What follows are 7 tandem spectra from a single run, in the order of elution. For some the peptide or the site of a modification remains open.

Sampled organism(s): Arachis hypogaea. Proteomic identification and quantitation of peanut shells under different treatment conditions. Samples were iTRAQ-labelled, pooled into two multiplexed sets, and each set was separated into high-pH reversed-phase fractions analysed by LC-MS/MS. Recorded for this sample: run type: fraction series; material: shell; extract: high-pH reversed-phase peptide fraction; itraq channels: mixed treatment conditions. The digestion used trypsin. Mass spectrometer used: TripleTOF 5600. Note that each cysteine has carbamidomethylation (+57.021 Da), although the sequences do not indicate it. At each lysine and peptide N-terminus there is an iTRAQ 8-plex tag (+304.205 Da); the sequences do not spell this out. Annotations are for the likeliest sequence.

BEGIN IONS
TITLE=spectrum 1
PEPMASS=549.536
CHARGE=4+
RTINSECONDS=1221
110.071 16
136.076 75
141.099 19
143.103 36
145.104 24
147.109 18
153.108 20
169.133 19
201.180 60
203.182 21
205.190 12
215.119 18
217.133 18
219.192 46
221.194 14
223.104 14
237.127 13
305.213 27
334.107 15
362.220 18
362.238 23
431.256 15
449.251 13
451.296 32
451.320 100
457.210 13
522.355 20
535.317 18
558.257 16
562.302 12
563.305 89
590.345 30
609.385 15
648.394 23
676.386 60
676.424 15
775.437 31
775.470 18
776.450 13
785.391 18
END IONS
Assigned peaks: {"451.320": "y1 +K", "522.355": "y2 +A", "609.385": "y3 +S", "362.238": "b1 +G", "449.251": "b2 +S", "563.305": "b3 +N", "676.386": "b4 +I", "775.470": "b5 +V", "431.256": "b2-H2O", "535.317": "a3", "648.394": "a4", "334.107": "int. MDS", "136.076": "imm. Y", "305.213": "cleaved tag"}
Hits:
* GSNIVIMDSYSDSAK, confident, 99%
PTMs: only the fixed ones
Chemical formula: C80[13C]14H155N23[15N]2O32S
Explained intensity: 48%
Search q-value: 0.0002

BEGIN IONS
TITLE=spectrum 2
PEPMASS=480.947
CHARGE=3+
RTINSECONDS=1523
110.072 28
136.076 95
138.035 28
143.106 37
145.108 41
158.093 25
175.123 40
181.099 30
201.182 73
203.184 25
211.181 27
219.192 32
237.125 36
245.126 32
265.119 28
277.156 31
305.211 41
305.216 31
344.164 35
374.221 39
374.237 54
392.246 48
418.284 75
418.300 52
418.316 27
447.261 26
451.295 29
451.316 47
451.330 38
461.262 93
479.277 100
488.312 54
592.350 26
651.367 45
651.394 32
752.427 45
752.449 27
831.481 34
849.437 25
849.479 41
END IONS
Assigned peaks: {"175.123": "y1 +R", "488.312": "y4 +LIS", "651.394": "y5 +Y", "752.427": "y6 +T", "849.479": "y7 +P", "392.246": "b1 +S", "479.277": "b2 +S", "592.350": "b3 +I", "158.093": "y1-NH3", "245.126": "y2-NH3", "831.481": "y7-H2O", "461.262": "b2-H2O", "451.295": "a2", "237.125": "int. TY-CO", "265.119": "int. TY", "277.156": "int. YL", "136.076": "imm. Y", "305.211": "cleaved tag"}
Hits:
* SSIPTYLISR, confident, 99%
PTMs: only the fixed ones
Chemical formula: C58[13C]7H109N16[15N]O19
Explained intensity: 50%
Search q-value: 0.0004

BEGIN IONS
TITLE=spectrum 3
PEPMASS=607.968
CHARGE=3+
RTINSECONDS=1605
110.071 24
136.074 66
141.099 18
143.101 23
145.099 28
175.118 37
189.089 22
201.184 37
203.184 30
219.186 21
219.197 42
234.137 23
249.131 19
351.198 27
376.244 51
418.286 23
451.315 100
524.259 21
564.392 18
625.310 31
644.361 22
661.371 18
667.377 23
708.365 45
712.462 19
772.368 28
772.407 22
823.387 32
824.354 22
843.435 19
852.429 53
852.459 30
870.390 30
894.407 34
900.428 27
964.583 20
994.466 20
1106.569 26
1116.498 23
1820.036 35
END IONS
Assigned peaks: {"175.118": "y1 +R", "852.429": "y7", "376.244": "b1 +A", "708.365": "b5", "644.361": "b5-CH4SO", "136.074": "imm. Y"}
Hits:
* AM(+15.99)AGGYVGQTFFPR, fairly confident, 90%
PTMs: oxidation on M2
Chemical formula: C76[13C]7H124N21[15N]O22S
Explained intensity: 23%
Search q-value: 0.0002
Protein's organism: Arachis hypogaea

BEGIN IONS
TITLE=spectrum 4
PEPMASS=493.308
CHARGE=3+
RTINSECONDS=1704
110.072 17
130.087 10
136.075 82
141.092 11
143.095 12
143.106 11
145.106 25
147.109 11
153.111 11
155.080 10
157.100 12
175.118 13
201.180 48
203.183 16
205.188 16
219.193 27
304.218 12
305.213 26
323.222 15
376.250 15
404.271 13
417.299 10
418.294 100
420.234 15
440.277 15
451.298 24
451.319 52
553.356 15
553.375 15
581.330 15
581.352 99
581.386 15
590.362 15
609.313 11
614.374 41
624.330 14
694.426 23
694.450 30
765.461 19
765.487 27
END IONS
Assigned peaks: {"451.319": "y1 +K", "614.374": "y2 +Y", "418.294": "b1 +I", "581.352": "b2 +Y", "694.450": "b3 +L", "765.487": "b4 +A", "553.356": "a2", "136.075": "imm. Y", "305.213": "cleaved tag"}
Hits:
* IYLAVYK, confident, 99%
PTMs: only the fixed ones
Chemical formula: C58[13C]14H116N14[15N]2O16
Explained intensity: 49%
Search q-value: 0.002

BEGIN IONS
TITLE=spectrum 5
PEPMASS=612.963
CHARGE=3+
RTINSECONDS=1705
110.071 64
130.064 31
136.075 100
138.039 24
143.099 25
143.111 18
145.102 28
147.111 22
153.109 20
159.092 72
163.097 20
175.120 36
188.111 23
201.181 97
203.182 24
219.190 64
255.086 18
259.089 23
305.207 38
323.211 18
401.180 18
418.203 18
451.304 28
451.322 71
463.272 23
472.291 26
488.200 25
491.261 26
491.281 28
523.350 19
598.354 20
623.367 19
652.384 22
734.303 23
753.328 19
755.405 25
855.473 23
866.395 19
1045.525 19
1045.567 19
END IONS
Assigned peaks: {"175.120": "y1 +R", "491.281": "b2 +AD", "463.272": "a2", "488.200": "int. DWW", "110.071": "imm. H", "136.075": "imm. Y", "159.092": "imm. W", "305.207": "cleaved tag"}
Hits:
* ADWWTNVAHYNR, tentative, 60%

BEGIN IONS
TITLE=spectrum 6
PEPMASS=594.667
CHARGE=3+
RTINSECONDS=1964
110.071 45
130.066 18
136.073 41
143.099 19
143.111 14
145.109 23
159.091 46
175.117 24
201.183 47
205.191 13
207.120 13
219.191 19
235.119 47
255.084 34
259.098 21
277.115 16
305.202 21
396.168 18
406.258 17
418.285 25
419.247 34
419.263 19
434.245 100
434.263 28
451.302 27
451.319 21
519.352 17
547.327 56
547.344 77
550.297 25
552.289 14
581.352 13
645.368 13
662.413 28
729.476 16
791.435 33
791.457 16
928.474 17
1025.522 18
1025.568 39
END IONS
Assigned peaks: {"175.117": "y1 +R", "662.413": "y5", "791.435": "y6 +E", "928.474": "y7 +H", "1025.568": "y8 +P", "434.263": "b1 +E", "547.344": "b2 +I", "645.368": "y5-NH3", "406.258": "a1", "519.352": "a2", "110.071": "imm. H"}
Hits:
* EIPLPHEFLLNR, tentative, 50%
* EIPLPHEFILNR, tentative, 50%

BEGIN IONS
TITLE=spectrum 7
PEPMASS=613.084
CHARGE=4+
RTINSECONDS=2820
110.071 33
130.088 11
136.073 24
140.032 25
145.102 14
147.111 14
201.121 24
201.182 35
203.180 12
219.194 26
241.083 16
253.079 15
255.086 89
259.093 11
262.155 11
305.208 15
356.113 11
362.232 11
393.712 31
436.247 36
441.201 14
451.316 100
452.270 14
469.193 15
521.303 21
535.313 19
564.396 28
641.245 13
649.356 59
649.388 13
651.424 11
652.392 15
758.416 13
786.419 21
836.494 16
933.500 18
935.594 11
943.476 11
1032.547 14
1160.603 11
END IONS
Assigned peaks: {"451.316": "y1 +K", "564.396": "y2 +L", "452.270": "b1 +F", "652.392": "b3 +SI", "943.476": "b14(2+)", "521.303": "b2-H2O", "136.073": "imm. Y", "305.208": "cleaved tag"}
Hits:
* FSIAYNLDREFGPALK, fairly confident, 90%
PTMs: only the fixed ones
Chemical formula: C100[13C]14H177N27[15N]2O30
Explained intensity: 25%
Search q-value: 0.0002